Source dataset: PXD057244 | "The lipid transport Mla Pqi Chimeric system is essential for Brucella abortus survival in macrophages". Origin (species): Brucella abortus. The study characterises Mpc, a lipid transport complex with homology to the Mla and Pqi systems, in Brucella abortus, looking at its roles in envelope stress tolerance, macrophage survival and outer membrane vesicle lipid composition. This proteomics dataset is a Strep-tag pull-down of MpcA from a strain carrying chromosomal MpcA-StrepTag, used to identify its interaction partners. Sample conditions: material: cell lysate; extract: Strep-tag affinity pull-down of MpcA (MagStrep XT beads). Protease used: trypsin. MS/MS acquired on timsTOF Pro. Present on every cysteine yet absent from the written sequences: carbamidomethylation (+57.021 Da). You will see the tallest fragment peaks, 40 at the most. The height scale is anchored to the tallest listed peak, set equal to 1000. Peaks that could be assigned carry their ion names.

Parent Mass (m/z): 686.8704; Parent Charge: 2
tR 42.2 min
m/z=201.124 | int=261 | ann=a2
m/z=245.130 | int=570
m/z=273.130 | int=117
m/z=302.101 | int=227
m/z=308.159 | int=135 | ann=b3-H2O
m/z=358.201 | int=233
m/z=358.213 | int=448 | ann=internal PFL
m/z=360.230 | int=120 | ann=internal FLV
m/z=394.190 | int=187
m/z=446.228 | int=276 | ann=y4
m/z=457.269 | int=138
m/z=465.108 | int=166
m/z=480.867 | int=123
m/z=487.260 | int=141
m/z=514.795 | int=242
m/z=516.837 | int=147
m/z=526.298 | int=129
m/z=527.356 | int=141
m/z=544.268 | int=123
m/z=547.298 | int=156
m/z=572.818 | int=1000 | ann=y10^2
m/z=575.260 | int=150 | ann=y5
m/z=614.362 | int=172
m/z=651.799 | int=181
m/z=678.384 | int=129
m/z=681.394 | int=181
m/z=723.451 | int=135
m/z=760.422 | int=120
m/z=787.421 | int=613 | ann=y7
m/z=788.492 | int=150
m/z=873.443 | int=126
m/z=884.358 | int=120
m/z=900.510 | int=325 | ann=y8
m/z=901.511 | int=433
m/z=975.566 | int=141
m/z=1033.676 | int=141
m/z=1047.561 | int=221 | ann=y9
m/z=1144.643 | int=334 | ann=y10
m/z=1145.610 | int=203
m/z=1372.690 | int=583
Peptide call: EVPFLVIEDSPK
Certainty: very strong, 99%
Elemental formula: C64H101N13O20
Calculated mass: 1371.7286 Da
Matched intensity: 41%
Backbone bonds with an ion: 6 of 11
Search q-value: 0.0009
Protein match: Potassium efflux system family protein (BruAb1_1325, Q57CH5)
Residues: 459-470
Organism: Brucella abortus
Residues whose order the peaks leave open: E1-V2, V6-I7, D9-K12